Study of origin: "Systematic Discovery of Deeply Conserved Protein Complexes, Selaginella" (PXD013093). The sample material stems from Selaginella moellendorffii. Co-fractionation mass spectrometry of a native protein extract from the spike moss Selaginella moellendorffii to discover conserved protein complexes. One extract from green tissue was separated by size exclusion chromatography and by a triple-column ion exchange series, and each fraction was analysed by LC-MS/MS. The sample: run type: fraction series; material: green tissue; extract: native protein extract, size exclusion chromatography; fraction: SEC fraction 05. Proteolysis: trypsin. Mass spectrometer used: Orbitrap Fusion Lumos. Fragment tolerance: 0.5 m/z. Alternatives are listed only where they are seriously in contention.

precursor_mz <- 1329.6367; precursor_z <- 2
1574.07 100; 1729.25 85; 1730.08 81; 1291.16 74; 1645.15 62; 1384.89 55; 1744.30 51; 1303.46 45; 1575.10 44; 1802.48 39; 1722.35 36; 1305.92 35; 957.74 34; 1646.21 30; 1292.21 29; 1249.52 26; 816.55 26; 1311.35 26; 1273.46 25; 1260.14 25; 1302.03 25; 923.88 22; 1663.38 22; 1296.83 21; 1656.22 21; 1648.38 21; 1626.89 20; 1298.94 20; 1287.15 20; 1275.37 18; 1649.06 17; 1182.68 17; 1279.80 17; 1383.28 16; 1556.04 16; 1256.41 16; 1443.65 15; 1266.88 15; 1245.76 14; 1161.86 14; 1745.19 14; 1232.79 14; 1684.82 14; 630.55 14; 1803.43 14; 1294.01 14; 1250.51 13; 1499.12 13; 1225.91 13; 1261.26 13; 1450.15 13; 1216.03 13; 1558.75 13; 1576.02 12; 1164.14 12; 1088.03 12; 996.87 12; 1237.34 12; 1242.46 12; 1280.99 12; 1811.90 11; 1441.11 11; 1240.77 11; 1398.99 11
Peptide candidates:
* [Acetyl]-ADAENSDAVVAPALEKDEEETTALK (0.99)
Modifications: acetylation on the N-terminus
Molecular formula: C111H180N28O47
Monoisotopic mass: 2657.2556 Da
Cleavages seen: 9 of 24
Source protein: Uncharacterized protein (SELMODRAFT_425597, D8STM0)
Position in protein: 2-26
Protein's organism: Selaginella moellendorffii
Neutral mass: 2657.259 Da
Residues whose order the peaks leave open: A3-S6, A13-K25
Interpreted peaks: b6 = 630.55, b8 = 816.55, y18++ = 957.74, b12 = 1182.68, y23++ = 1216.03, y24++ = 1273.46, y14-H2O = 1556.04, y14 = 1574.07, y14 M+1 = 1575.10, y15 = 1645.15, y15 M+1 = 1646.21, y16 = 1744.30, y16 M+1 = 1745.19